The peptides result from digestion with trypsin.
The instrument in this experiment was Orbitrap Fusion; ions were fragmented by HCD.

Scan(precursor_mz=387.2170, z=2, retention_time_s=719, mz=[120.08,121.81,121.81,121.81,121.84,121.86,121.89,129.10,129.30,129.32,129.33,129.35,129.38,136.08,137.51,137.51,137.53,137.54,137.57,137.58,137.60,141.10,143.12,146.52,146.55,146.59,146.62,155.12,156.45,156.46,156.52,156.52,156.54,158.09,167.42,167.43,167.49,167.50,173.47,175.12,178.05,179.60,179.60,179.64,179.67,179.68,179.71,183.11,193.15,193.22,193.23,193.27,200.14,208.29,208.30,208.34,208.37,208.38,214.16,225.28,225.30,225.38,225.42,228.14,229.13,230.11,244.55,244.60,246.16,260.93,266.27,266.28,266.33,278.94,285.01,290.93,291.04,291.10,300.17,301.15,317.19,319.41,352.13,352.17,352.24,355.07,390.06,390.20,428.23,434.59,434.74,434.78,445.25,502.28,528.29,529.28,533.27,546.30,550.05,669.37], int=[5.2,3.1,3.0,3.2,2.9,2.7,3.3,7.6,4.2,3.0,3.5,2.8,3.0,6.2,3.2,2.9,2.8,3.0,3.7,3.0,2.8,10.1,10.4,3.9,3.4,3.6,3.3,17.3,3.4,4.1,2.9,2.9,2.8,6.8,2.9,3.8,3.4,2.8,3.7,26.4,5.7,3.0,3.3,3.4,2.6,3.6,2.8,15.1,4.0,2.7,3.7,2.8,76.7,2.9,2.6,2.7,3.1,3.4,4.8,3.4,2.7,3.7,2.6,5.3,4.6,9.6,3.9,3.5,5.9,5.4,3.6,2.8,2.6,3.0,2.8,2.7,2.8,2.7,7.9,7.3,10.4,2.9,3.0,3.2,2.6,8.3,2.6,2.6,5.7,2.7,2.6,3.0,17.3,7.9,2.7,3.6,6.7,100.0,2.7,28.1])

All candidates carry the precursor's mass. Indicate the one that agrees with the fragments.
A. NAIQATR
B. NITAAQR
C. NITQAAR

The answer is C, NITQAAR. Tally of matched b and y ions: 1 for A, 4 for B and 6 for C.

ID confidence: confident, 98%
Peak assignments:
158.09	y1-NH3
175.12	y1
200.14	a2
228.14	b2
229.13	y2-NH3
230.11	int(TQ)
246.16	y2
300.17	y3-NH3
301.15	int(TQA)
317.19	y3
428.23	y4-NH3
445.25	y4
528.29	y5-H2O
529.28	y5-NH3
546.30	y5